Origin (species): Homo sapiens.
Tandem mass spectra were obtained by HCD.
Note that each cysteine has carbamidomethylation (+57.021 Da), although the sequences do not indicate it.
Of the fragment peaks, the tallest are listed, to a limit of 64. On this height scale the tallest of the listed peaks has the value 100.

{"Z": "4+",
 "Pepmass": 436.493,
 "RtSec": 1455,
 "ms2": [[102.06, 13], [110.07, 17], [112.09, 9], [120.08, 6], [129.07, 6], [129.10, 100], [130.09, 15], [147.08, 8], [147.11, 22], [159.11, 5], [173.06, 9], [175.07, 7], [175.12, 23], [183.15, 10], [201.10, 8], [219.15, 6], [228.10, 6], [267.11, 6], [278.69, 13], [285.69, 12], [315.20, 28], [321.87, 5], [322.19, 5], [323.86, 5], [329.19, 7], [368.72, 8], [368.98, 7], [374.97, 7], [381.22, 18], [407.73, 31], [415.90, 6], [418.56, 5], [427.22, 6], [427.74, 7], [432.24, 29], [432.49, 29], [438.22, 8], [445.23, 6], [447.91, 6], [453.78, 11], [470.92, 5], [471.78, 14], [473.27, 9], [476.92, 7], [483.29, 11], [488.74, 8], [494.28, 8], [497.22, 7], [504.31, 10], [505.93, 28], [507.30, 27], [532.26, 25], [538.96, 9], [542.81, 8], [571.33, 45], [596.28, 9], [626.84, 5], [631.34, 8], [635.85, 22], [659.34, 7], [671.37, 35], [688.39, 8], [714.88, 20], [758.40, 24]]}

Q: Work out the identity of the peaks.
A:
  571.33 y10++
  671.37 y12++
  407.73 y6++
  432.24 parent-NH3++++
  432.49 parent-NH3++++ isotope
  315.20 b3
  505.93 y14+++
  507.30 y8++
  758.40 y14++
  175.12 y1
  635.85 y11++
  714.88 y13++
  381.22 y10+++
  471.78 y7++
  278.69 y4++
  102.06 imm. E
  112.09 imm. R-NH3
  538.96 y15+++
  473.27 b5
  542.81 y9++
  147.08 internal-SS-CO
  659.34 b7
  175.07 internal-SS
  476.92 y13+++
  447.91 y12+++
  129.07 internal-GA
  626.84 y11-H2O++

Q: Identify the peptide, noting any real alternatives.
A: KVSSAEGAAKEEPKRR [99%]

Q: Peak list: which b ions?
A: b3, b5 and b7.

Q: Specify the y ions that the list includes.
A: y1, y4, y6, y7, y8, y9, y10, y11, y12, y13, y14 and y15.

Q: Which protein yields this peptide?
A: Non-histone chromosomal protein HMG-14 (HMGN1, P05114), residues 5 to 20.